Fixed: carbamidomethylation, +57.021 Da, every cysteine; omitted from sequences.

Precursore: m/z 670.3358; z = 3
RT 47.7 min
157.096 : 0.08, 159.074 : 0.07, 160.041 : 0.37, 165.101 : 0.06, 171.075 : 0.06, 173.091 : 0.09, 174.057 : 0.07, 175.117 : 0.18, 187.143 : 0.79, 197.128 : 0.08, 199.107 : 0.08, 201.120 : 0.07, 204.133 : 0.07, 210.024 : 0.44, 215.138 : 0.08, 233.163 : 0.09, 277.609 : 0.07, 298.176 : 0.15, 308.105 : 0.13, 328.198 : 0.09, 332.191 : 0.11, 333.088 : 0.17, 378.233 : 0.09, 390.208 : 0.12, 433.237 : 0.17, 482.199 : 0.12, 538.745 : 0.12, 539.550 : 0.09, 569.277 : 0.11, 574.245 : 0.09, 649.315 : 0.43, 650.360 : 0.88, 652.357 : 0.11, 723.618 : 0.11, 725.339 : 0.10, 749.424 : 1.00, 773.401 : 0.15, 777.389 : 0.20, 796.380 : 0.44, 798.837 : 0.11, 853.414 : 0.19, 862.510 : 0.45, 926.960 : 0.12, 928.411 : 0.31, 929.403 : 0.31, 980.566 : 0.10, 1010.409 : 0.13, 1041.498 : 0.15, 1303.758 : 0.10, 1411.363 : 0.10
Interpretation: [+43.0058]-LFCEDKSSHLVFINTR, probability 0.85
Formula: C88H137N25O27S
Calculated mass: 2007.9836 Da
Precursor mass error: +1.0 ppm
Intensity explained: 36%
Bonds covered: 9 of 15
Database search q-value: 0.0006
Stretches of unproven order: E4-S8, F12-I13, N14-T15
Labelled peaks:
m/z 175.12: y1
m/z 390.21: y3
m/z 650.36: y5
m/z 749.42: y6
m/z 862.51: y7
m/z 773.40: y13(2+)
m/z 853.41: y14(2+)
m/z 569.28: y14(3+)
m/z 926.96: y15(2+)
m/z 157.10: b1
m/z 1010.41: b8
m/z 574.25: b9(2+)

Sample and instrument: Species sampled: Homo sapiens. The peptides come from proteins digested with trypsin. For these measurements the instrument was Q Exactive and fragmentation was done by HCD.